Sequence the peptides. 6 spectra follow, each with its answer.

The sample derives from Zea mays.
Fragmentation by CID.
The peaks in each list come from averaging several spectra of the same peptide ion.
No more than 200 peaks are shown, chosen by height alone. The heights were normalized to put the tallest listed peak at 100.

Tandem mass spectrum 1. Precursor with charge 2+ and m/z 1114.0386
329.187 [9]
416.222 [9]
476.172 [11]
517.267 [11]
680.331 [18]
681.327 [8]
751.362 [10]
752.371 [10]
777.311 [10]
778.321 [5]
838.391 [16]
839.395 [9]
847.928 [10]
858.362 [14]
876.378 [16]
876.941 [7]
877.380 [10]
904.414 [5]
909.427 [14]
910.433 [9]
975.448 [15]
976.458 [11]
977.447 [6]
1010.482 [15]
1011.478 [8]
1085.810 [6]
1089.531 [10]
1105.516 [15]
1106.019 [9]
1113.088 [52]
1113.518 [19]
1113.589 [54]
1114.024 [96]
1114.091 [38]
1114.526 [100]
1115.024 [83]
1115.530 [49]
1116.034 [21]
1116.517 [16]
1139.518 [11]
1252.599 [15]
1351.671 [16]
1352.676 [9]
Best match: ASMADGPFVVLETASAYTSPGR 99%
Ion assignments: 1114.526 p++ isotope | 1114.024 p++ | 1115.024 p++ 2nd isotope | 1115.530 p++ 3rd isotope | 680.331 y6 | 876.378 b9 | 838.391 y8 | 1351.671 y13 | 1252.599 y12 | 1010.482 y10 | 1105.516 p-NH3++ | 975.448 b10 | 858.362 b9-H2O | 909.427 y9 | 517.267 y5 | 976.458 b10 isotope | 476.172 b5 | 1139.518 y11 | 751.362 y7 | 777.311 b8 | 877.380 b9 isotope | 847.928 y16++ | 752.371 y7 isotope | 910.433 y9 isotope | 839.395 y8 isotope | 329.187 y3 | 416.222 y4 | 1352.676 y13 isotope | 1106.019 p-NH3++ isotope | 1011.478 y10 isotope | 681.327 y6 isotope | 977.447 b10 2nd isotope | 778.321 b8 isotope

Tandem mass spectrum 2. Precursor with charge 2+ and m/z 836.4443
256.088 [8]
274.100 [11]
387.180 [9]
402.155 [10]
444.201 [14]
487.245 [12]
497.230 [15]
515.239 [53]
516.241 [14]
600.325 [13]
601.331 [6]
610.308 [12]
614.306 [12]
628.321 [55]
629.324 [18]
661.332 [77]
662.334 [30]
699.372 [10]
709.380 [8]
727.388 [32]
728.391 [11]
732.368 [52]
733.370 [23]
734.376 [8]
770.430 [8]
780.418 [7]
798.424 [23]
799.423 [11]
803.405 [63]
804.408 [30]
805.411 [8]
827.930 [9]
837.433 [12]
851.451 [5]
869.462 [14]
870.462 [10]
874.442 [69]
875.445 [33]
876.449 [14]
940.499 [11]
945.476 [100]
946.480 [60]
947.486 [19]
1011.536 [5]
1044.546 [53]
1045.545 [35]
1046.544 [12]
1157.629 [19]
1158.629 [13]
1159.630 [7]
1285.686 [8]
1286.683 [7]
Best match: DSALGALVAAAAPAGGGFR 99%
Ion assignments: 945.476 y11 | 661.332 y7 | 874.442 y10 | 803.405 y9 | 946.480 y11 isotope | 628.321 b7 | 515.239 b6 | 1044.546 y12 | 732.368 y8 | 1045.545 y12 isotope | 875.445 y10 isotope | 727.388 b8 | 804.408 y9 isotope | 662.334 y7 isotope | 798.424 b9 | 733.370 y8 isotope | 1157.629 y13 | 947.486 y11 2nd isotope | 629.324 b7 isotope | 497.230 b6-H2O | 869.462 b10 | 444.201 b5 | 876.449 y10 2nd isotope | 516.241 b6 isotope | 1158.629 y13 isotope | 600.325 a7 | 1046.544 y12 2nd isotope | 610.308 b7-H2O | 487.245 a6 | 728.391 b8 isotope | 940.499 b11 | 274.100 b3 | 799.423 b9 isotope | 870.462 b10 isotope | 387.180 b4 | 734.376 y8 2nd isotope | 1285.686 y15 | 709.380 b8-H2O | 805.411 y9 2nd isotope | 256.088 b3-H2O | 770.430 a9 | 780.418 b9-H2O | 1286.683 y15 isotope | 1159.630 y13 2nd isotope | 601.331 a7 isotope | 851.451 b10-H2O | 1011.536 b12

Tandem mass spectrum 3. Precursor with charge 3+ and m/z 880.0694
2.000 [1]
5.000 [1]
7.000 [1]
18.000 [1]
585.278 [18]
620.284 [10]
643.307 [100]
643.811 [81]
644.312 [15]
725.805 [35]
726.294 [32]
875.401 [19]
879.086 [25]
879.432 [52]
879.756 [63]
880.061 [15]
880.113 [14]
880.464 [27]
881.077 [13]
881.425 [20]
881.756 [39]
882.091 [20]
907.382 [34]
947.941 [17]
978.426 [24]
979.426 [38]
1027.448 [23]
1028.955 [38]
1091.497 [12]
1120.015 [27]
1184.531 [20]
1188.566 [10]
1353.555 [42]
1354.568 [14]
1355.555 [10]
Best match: (+42.01)-ASAEALC(+57.02)VEHQDPPLASAEGTDEAK 90%
Ion assignments: 643.307 y13++ | 643.811 y13++ isotope | 1353.555 b12 | 725.805 b13++ | 907.382 y9 | 978.426 y10 | 1027.448 y19++ | 585.278 b6 | 880.061 p+++ | 644.312 y13++ 2nd isotope | 1354.568 b12 isotope | 1091.497 y11 | 1188.566 y12 | 1355.555 b12 2nd isotope | 620.284 y6

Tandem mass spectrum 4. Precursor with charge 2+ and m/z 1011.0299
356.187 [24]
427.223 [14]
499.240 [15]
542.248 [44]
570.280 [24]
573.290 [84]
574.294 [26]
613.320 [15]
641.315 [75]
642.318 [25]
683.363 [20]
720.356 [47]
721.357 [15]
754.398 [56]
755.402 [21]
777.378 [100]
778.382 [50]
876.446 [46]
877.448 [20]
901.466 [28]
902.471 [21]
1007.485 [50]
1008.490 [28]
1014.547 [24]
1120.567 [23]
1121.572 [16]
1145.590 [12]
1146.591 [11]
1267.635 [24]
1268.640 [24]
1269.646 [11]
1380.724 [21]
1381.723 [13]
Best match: AAAAAADVIFLMVGFPSDVR 99%
Ion assignments: 777.378 y7 | 573.290 y5 | 641.315 b8 | 754.398 b9 | 1007.485 y9 | 778.382 y7 isotope | 720.356 y6 | 876.446 y8 | 542.248 b7 | 901.466 b10 | 1008.490 y9 isotope | 574.294 y5 isotope | 642.318 b8 isotope | 1268.640 y11 isotope | 1267.635 y11 | 1014.547 b11 | 356.187 b5 | 1120.567 y10 | 902.471 b10 isotope | 1380.724 y12 | 755.402 b9 isotope | 877.448 y8 isotope | 1121.572 y10 isotope | 721.357 y6 isotope | 613.320 a8 | 427.223 b6 | 1381.723 y12 isotope | 1145.590 b12 | 1269.646 y11 2nd isotope | 1146.591 b12 isotope

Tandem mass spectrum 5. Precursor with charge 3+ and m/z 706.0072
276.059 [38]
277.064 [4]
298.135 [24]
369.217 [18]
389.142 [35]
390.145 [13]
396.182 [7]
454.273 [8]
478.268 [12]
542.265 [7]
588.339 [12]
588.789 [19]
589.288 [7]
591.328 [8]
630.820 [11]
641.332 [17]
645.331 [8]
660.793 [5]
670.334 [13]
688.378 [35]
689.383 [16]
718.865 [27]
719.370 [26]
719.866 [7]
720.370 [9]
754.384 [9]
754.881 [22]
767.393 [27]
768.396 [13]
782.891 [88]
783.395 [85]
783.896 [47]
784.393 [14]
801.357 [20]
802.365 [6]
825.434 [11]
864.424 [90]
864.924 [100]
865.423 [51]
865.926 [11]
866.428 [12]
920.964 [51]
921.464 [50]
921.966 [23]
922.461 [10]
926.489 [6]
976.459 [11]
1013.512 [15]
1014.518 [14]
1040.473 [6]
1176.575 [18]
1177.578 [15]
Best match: DC(+57.02)LYGAFIYSTHPHAHVK 99%
Ion assignments: 864.924 y15++ isotope | 864.424 y15++ | 782.891 y14++ | 783.395 y14++ isotope | 920.964 y16++ | 865.423 y15++ 2nd isotope | 921.464 y16++ isotope | 783.896 y14++ 2nd isotope | 276.059 b2 | 389.142 b3 | 688.378 y6 | 718.865 y12++ | 719.370 y12++ isotope | 921.966 y16++ 2nd isotope | 588.789 y10++ | 1176.575 y10 | 689.383 y6 isotope | 1177.578 y10 isotope | 1013.512 y9 | 1014.518 y9 isotope | 784.393 y14++ 3rd isotope | 390.145 b3 isotope | 865.926 y15++ 3rd isotope | 825.434 y7 | 922.461 y16++ 3rd isotope | 720.370 y12++ 3rd isotope | 754.384 y13++ | 591.328 y5 | 454.273 y4 | 645.331 y11++ | 719.866 y12++ 2nd isotope | 589.288 y10++ isotope | 926.489 y8 | 277.064 b2 isotope

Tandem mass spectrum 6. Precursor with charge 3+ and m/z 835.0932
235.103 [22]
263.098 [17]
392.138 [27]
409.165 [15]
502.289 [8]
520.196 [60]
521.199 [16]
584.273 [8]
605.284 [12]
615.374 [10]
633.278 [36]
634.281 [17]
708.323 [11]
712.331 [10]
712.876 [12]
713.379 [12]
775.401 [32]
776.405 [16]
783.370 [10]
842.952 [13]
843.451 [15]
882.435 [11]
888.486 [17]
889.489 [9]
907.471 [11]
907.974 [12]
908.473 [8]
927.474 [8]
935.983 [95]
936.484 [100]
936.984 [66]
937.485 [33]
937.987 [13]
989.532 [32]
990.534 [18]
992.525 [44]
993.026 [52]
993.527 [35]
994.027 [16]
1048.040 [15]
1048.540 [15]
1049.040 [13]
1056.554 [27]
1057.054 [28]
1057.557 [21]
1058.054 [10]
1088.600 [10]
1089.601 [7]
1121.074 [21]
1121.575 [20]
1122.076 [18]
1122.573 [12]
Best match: DFEQIGEFLHQAVTIC(+57.02)LNIQK 99%
Ion assignments: 936.484 y16++ isotope | 935.983 y16++ | 936.984 y16++ 2nd isotope | 520.196 b4 | 993.026 y17++ isotope | 992.525 y17++ | 633.278 b5 | 993.527 y17++ 2nd isotope | 937.485 y16++ 3rd isotope | 989.532 y8 | 775.401 y6 | 1057.054 y18++ isotope | 1056.554 y18++ | 392.138 b3 | 235.103 a2 | 1057.557 y18++ 2nd isotope | 1121.074 y19++ | 1121.575 y19++ isotope | 1122.076 y19++ 2nd isotope | 990.534 y8 isotope | 263.098 b2 | 888.486 y7 | 634.281 b5 isotope | 521.199 b4 isotope | 776.405 y6 isotope | 994.027 y17++ 3rd isotope | 1048.540 y18-NH3++ isotope | 843.451 y14++ isotope | 1048.040 y18-NH3++ | 1049.040 y18-NH3++ 2nd isotope | 842.952 y14++ | 713.379 y12++ isotope | 605.284 a5 | 712.876 y12++ | 1122.573 y19++ 3rd isotope | 907.974 y15++ isotope | 708.323 b12++ | 907.471 y15++ | 1088.600 y9 | 1058.054 y18++ 3rd isotope | 615.374 y5 | 889.489 y7 isotope | 502.289 y4 | 927.474 y16-NH3++ | 908.473 y15++ 2nd isotope | 1089.601 y9 isotope